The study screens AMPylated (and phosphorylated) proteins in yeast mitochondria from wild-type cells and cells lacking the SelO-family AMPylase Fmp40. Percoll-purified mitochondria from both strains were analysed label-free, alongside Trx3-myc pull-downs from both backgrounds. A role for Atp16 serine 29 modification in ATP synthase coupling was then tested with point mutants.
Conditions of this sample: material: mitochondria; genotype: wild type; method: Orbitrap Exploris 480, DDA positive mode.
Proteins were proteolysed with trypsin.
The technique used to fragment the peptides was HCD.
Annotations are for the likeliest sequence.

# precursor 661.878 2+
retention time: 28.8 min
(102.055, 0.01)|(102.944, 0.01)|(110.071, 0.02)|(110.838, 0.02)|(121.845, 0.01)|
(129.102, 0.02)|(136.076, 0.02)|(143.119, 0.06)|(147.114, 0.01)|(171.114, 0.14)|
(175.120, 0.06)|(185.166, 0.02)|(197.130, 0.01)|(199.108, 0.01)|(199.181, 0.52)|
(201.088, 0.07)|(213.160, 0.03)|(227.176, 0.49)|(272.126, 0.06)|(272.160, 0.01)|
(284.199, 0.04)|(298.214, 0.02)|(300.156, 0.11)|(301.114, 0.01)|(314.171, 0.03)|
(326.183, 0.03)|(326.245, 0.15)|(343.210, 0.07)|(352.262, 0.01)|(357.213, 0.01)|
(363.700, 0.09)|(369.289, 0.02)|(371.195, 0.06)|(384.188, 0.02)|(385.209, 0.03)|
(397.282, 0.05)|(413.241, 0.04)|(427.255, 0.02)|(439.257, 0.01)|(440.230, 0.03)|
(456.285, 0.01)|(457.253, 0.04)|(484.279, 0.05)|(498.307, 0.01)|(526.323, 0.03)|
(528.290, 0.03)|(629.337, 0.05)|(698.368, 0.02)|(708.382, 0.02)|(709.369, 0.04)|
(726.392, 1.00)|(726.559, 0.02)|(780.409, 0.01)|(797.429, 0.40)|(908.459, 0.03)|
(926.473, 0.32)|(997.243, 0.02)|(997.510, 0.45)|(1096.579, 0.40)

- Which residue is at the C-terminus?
  Arginine, written R.

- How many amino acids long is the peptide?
  It contains 13 residues.

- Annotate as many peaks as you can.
  imm. E = 102.055, internal VA-CO = 143.119, internal VA = 171.114, y1 = 175.120, internal IV-CO = 185.166, internal PT = 199.108, a2 = 199.181, internal AE = 201.088, internal IV = 213.160, b2 = 227.176, internal AEA = 272.126, internal IVA = 284.199, internal VAE = 300.156, y3-NH3 = 326.183, b3 = 326.245, y3 = 343.210, y7²⁺ = 363.700, a4 = 369.289, internal VAEA = 371.195, internal PTAN = 384.188, b4 = 397.282, internal IVAE = 413.241, y4-NH3 = 440.230, y4 = 457.253, b5 = 526.323, y5 = 528.290, y6 = 629.337, y7-H2O = 708.382, y7-NH3 = 709.369, y7 = 726.392, y8-NH3 = 780.409, y8 = 797.429, y9-H2O = 908.459, y9 = 926.473, y10 = 997.510, y11 = 1096.579

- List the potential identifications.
  1. LIVAEAPTANPAR	firm, 99%

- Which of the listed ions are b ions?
  b2, b3, b4 and b5.

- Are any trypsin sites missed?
  The peptide contains none.

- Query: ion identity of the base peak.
  At m/z 726.392 the ion is y7, which denotes the last 7 residues (PTANPAR), charge 1+.